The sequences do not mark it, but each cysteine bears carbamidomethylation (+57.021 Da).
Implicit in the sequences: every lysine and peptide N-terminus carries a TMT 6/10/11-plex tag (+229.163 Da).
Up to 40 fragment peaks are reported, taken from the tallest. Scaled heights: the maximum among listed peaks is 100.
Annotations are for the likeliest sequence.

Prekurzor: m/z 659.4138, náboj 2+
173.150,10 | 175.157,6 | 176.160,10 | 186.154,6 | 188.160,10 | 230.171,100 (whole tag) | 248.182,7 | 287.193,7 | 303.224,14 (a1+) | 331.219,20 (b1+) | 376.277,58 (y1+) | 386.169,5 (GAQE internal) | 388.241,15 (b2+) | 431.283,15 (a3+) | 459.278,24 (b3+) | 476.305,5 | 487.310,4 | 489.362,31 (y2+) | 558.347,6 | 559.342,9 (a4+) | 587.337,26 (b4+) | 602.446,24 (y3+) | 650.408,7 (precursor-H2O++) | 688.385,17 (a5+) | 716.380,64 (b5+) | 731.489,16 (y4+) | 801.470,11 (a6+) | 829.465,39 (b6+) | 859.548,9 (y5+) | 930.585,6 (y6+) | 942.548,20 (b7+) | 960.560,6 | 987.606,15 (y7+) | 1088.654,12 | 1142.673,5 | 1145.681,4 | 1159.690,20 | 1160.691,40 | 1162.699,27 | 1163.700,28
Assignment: TGAQELLK
P(correct): 99%
Other possibilities: none in contention
Elemental formula: C53[13C]8H106N12[15N]2O17
Precursor mass error: +4.6 ppm
Intensity explained: 72%
Bond coverage: 7 of 7
Species: Mus musculus
Neutral mass: 1316.813 Da
Residues the ladder does not order: none

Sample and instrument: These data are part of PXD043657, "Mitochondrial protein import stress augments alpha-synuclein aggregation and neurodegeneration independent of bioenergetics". Sample origin: Mus musculus. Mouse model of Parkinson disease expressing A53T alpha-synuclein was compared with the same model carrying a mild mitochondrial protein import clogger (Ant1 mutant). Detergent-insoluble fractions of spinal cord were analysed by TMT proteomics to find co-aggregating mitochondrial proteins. The sample: material: spinal cord, Triton X-100 insoluble fraction; extract: 0.5% Triton X-100 insoluble fraction. Digestion enzyme: trypsin. The instrument in this experiment was Orbitrap Fusion Lumos.